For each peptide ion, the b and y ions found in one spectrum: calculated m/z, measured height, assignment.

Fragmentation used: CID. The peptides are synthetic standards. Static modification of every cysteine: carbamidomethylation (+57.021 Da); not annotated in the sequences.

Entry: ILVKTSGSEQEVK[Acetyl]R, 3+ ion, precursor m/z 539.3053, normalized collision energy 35
175.1190 70 y1
222.6501 30 y3++
227.1754 230 b2
227.6730 20 b4++
278.1969 20 b5++
287.1714 30 y4++
326.2438 50 b3
345.2245 200 y2
351.2007 160 y5++
393.7396 10 b8++
415.7220 40 y6++
444.2929 490 y3
454.3388 20 b4
458.2609 160 b9++
459.2380 30 y7++
487.7487 30 y8++
522.2902 390 b10++
555.3865 30 b5
573.3355 400 y4
581.7886 50 y10++
586.8115 410 b11++
636.3457 150 b12++
642.4185 20 b6
645.8361 100 y11++
695.3702 999 y12++
699.4399 40 b7
701.3940 210 y5
721.3985 240 b13++
751.9123 90 y13++
786.4720 50 b8
830.4366 10 y6
915.5146 160 b9
1043.5731 40 b10

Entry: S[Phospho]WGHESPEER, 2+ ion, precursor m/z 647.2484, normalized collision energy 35
304.1616 490 y2
354.0850 30 b2
373.6694 20 y6++
411.1064 30 b3
433.2041 50 y3
442.1989 999 y7++
470.7096 370 y8++
530.2569 300 y4
548.1653 140 b4
560.1926 30 b9++
563.7493 719 y9++
617.2889 529 y5
677.2079 120 b5
746.3315 360 y6
764.2399 80 b6
883.3904 170 y7
940.4119 130 y8
990.3353 130 b8
1119.3779 40 b9

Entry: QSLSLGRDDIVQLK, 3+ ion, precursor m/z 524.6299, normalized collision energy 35
216.0979 150 b2
244.1656 30 y4++
260.1969 60 y2
300.7076 20 y5++
329.1819 70 b3
371.7140 90 b7++
388.2554 70 y3
416.2140 60 b4
429.2274 20 b8++
486.7409 20 b9++
487.3239 290 y4
493.7851 390 y8++
522.2958 20 y9++
529.2980 10 b5
578.8379 569 y10++
600.4079 150 y5
622.3539 999 y11++
656.8464 40 b12++
678.8959 639 y12++
713.3884 30 b13++
715.4349 40 y6
722.4119 90 y13++
830.4618 60 y7

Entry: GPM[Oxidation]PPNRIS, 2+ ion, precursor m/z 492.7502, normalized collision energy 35
293.6690 10 y5++
302.1169 110 b3
342.1954 40 y6++
375.2350 20 y3
383.6869 40 b7++
399.1697 40 b4
415.7131 200 y7++
440.2289 390 b8++
464.2395 60 y8++
586.3307 60 y5
683.3835 999 y6
766.3665 20 b7
830.4189 70 y7

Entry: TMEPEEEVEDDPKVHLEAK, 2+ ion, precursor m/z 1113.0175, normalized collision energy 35
362.1380 10 b3
460.2766 30 y4
588.2334 20 b5
597.3355 90 y5
696.4039 30 y6
717.2760 30 b6
754.8832 10 y13++
819.4045 30 y14++
824.4988 30 y7
846.3186 50 b7
921.5516 999 y8
932.4521 450 y16++
945.3870 90 b8
996.9734 40 y17++
1004.4462 140 b17++
1036.5786 160 y9
1039.9648 110 b18++
1062.4937 30 y18++
1074.4296 50 b9
1151.6055 60 y10
1189.4565 80 b10
1280.6481 110 y11
1304.4835 320 b11
1379.7166 80 y12
1508.7592 40 y13
1529.6312 10 b13
1628.6996 50 b14
1637.8018 20 y14
1765.7585 20 b15
1766.8444 20 y15
1863.8971 20 y16
1878.8425 20 b16

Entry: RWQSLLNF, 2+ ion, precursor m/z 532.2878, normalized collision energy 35
166.0863 210 y1
279.6428 130 b4++
280.1292 480 y2
336.1848 20 b5++
343.1877 30 b2
393.2133 430 y3
449.7483 659 b7++
471.2463 160 b3
506.2973 60 y4
558.2783 40 b4
593.3293 100 y5
671.3624 420 b5
721.3879 30 y6
784.4464 999 b6
898.4894 539 b7

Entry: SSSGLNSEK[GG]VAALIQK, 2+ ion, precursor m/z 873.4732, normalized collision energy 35
275.1714 120 y2
319.1248 10 b4
388.2554 380 y3
432.2089 50 b5
492.8137 40 y8++
501.3395 480 y4
502.7358 70 b9++
546.2518 80 b6
552.2700 20 b10++
572.3766 559 y5
587.7886 20 b11++
600.8510 40 y10++
623.3071 30 b12++
633.2839 50 b7
643.4138 999 y6
657.8724 170 y11++
679.8492 70 b13++
714.4145 120 y12++
736.3912 50 b14++
742.4822 779 y7
762.3264 80 b8
786.4412 629 y14++
800.4205 30 b15++
829.9572 80 y15++
984.6201 460 y8
1004.4644 180 b9
1103.5327 360 b10
1113.6626 270 y9
1174.5698 290 b11
1200.6947 639 y10
1245.6069 310 b12
1314.7375 539 y11
1358.6910 400 b13
1427.8217 20 y12
1471.7751 390 b14
1484.8431 20 y13
1571.8751 10 y14
1599.8336 70 b15

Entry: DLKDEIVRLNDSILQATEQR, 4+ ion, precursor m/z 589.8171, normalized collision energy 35
175.1190 10 y1
229.1183 30 b2
267.1375 50 y4++
303.1775 240 y2
357.6871 260 b6++
366.6854 140 y6++
407.2213 10 b7++
423.2274 110 y7++
432.2201 240 y3
466.9123 30 b12+++
472.2402 30 b4
485.2718 10 b8++
504.6070 60 b13+++
515.2778 40 y13+++
523.2855 30 y9++
533.2678 529 y4
541.8138 40 b9++
542.3017 320 b14+++
548.3005 60 y14+++
580.7990 719 y10++
585.9952 10 y15+++
598.8353 20 b10++
604.3049 569 y5
608.6669 599 b16+++
629.0095 60 y16+++
637.8204 20 y11++
642.3495 300 b17+++
656.3488 90 b11++
685.3636 20 b18+++
694.3624 30 y12++
699.8648 310 b12++
710.0500 70 y18+++
714.3668 220 b6
728.0499 30 b19+++
732.3635 240 y6
747.7448 609 y19+++
756.4069 999 b13++
772.4130 70 y13++
812.9489 240 b14++
813.4352 769 b7
821.9472 50 y14++
845.4476 20 y7
876.9781 450 b15++
878.4892 180 y15++
912.4967 130 b16++
963.0206 10 b17++

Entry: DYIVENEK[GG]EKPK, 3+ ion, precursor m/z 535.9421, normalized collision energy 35
251.1552 220 y4++
279.0975 150 b2
392.1816 90 b3
491.2500 20 b4
493.7669 20 y7++
558.2882 80 y8++
607.8224 669 y9++
664.3644 999 y10++